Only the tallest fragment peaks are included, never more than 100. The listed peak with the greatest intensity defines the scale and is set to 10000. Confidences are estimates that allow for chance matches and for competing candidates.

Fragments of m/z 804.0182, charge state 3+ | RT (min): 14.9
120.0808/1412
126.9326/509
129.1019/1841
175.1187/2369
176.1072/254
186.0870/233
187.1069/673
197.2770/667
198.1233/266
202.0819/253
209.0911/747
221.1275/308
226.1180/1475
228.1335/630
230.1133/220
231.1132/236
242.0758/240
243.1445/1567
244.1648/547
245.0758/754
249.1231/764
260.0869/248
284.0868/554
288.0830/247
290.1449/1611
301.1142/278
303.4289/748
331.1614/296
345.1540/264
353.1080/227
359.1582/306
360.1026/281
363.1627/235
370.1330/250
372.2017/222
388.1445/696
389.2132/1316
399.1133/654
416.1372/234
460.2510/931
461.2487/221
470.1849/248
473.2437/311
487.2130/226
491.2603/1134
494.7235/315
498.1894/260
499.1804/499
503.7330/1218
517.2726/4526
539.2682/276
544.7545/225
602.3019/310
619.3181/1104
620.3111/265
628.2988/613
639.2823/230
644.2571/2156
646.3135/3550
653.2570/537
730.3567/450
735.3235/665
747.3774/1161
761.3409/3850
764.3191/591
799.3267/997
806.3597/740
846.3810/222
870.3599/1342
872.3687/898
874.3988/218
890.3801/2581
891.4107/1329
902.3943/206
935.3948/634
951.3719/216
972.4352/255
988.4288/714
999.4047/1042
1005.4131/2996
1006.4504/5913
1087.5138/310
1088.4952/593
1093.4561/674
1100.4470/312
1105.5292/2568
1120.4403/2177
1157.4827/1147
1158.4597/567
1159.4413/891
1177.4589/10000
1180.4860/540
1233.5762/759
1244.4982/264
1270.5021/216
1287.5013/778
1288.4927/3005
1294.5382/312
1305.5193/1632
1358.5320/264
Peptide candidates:
1) NKFTQQGSDVQGDDEDEGAVDR (99%)
Monoisotopic mass: 2409.0317 Da
Bond coverage: 17 of 21
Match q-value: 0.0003
Neutral mass: 2409.033 Da
Order not fixed by the main ion series: N1-K2, F3-T4, G7-D9
Marked peaks: 175.1187 -> y1, 290.1449 -> y2, 389.2132 -> y3, 460.2510 -> y4, 517.2726 -> y5, 646.3135 -> y6, 761.3409 -> y7, 890.3801 -> y8, 1005.4131 -> y9, 1120.4403 -> y10, 1177.4589 -> y11, 1305.5193 -> y12, 653.2570 -> y12²⁺, 243.1445 -> b2, 491.2603 -> b4, 619.3181 -> b5, 747.3774 -> b6, 1006.4504 -> b9, 503.7330 -> b9²⁺, 1105.5292 -> b10, 1233.5762 -> b11, 628.2988 -> y6-H2O, 872.3687 -> y8-H2O, 1159.4413 -> y11-H2O, 1287.5013 -> y12-H2O, 1288.4927 -> y12-NH3, 644.2571 -> y12-H2O²⁺, 226.1180 -> b2-NH3, 372.2017 -> b3-H2O, 730.3567 -> b6-NH3, 874.3988 -> b8-NH3, 494.7235 -> b9-H2O²⁺, 1087.5138 -> b10-H2O, 1088.4952 -> b10-NH3, 544.7545 -> b10-NH3²⁺, 186.0870 -> internal QG, 221.1275 -> internal FT-CO, 228.1335 -> internal VQ, 230.1133 -> internal TQ, 231.1132 -> internal FT-H2O, 242.0758 -> internal GSD-H2O, 245.0758 -> internal DE, 249.1231 -> internal FT, 260.0869 -> internal GSD, 288.0830 -> internal GDD, 301.1142 -> internal QGD, 359.1582 -> internal GSDV, 360.1026 -> internal DDE, 388.1445 -> internal QGSD, 416.1372 -> internal QGDD, 120.0808 -> immonium F

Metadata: The digesting enzyme was trypsin. The data were collected using HCD fragmentation.